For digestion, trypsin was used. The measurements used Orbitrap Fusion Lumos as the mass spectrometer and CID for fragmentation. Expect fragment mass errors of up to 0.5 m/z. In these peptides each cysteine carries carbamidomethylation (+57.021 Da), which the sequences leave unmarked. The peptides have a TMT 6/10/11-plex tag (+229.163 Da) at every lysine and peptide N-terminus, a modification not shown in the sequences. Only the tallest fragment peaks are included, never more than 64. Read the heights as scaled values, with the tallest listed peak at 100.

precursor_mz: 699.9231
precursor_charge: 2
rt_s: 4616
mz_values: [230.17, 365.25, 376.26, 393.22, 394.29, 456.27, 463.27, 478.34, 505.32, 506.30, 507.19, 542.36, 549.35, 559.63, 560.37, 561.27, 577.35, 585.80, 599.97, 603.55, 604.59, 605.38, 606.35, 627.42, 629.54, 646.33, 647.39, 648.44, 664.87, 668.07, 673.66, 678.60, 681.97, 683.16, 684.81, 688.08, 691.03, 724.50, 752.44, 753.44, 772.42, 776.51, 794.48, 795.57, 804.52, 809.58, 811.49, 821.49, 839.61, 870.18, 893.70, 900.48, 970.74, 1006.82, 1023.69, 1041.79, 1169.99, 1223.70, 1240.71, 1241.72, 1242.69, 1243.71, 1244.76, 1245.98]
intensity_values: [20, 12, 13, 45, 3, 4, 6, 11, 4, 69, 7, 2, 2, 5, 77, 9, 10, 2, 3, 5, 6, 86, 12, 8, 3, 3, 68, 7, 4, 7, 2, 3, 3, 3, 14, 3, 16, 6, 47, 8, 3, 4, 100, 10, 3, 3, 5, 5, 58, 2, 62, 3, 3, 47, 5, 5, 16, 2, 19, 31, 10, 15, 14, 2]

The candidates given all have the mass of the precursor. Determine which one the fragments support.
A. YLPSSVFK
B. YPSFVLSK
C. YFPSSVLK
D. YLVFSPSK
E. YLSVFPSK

Answer: D, YLVFSPSK. Number of matched b and y ions: 7 for A, 7 for B, 6 for C, 13 for D and 9 for E.

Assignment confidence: secure
Ion assignments: 376.26 = y1 +K, 463.27 = y2 +S, 560.37 = y3 +P, 647.39 = y4 +S, 794.48 = y5 +F, 893.70 = y6 +V, 1006.82 = y7 +L, 393.22 = b1 +Y, 506.30 = b2 +L, 605.38 = b3 +V, 752.44 = b4 +F, 839.61 = b5 +S, 1023.69 = b7 +PS, 542.36 = y3-H2O, 776.51 = y5-H2O, 821.49 = b5-H2O, 365.25 = a1, 478.34 = a2, 577.35 = a3, 724.50 = a4, 811.49 = a5, 691.03 = precursor-H2O 2+, 394.29 = b1 iso1, 507.19 = b2 iso1, 561.27 = y3 iso1, 606.35 = b3 iso1, 648.44 = y4 iso1, 753.44 = b4 iso1, 795.57 = y5 iso1